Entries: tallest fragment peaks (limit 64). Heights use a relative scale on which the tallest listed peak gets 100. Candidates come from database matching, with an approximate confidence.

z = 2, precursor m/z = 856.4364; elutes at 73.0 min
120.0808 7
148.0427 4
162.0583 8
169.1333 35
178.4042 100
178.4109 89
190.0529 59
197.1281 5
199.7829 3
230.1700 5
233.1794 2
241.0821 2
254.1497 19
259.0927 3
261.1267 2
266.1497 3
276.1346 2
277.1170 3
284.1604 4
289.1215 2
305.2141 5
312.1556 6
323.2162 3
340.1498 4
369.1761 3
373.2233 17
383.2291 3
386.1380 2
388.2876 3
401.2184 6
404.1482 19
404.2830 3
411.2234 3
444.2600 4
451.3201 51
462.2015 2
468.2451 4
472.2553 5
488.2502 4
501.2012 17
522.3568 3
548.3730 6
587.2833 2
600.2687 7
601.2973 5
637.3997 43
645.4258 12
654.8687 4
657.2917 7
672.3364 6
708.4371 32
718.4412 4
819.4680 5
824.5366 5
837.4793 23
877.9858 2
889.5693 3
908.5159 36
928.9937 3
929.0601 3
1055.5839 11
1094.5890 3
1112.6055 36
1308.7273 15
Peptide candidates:
#1 (ac)-M(ox)VDPVGFAEAWK(tmtpro) - secure, 99%
PTMs: acetylation on the N-terminus, oxidation on M1 and a TMTpro tag on K12; Chemical formula: C73[13C]7H119N15[15N]2O22S; Theoretical neutral mass: 1710.8612 Da; Error: -1.7 ppm; Cleavages seen: 11 of 11; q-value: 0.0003; Protein's organism: Homo sapiens; Precursor neutral mass: 1710.858 Da; Stretches of unproven order: none
Matched peaks: 451.3201 -> y1 +K(tmtpro), 637.3997 -> y2 +W, 708.4371 -> y3 +A, 837.4793 -> y4 +E, 908.5159 -> y5 +A, 1055.5839 -> y6 +F, 1112.6055 -> y7 +G, 1308.7273 -> y9 +PV, 654.8687 -> y9^2+, 190.0529 -> b1 +(ac)-M(ox), 289.1215 -> b2 +V, 404.1482 -> b3 +D, 501.2012 -> b4 +P, 600.2687 -> b5 +V, 657.2917 -> b6 +G, 819.4680 -> y4-H2O, 1094.5890 -> y7-H2O, 340.1498 -> b3-CH4SO, 386.1380 -> b3-H2O, 162.0583 -> a1, 261.1267 -> a2, 169.1333 -> PV-CO internal, 197.1281 -> PV internal, 254.1497 -> PVG internal, 276.1346 -> GFA internal, 312.1556 -> VDP internal, 369.1761 -> DPVG internal, 401.2184 -> PVGF internal, 411.2234 -> VDPV internal, 472.2553 -> PVGFA internal, 601.2973 -> PVGFAE internal, 120.0808 -> immonium F, 305.2141 -> intact tag

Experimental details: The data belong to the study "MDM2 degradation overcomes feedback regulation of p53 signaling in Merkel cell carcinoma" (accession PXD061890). Sample from Homo sapiens. Cleavage enzyme: trypsin. MS/MS on Orbitrap Fusion Lumos, fragmentation by HCD.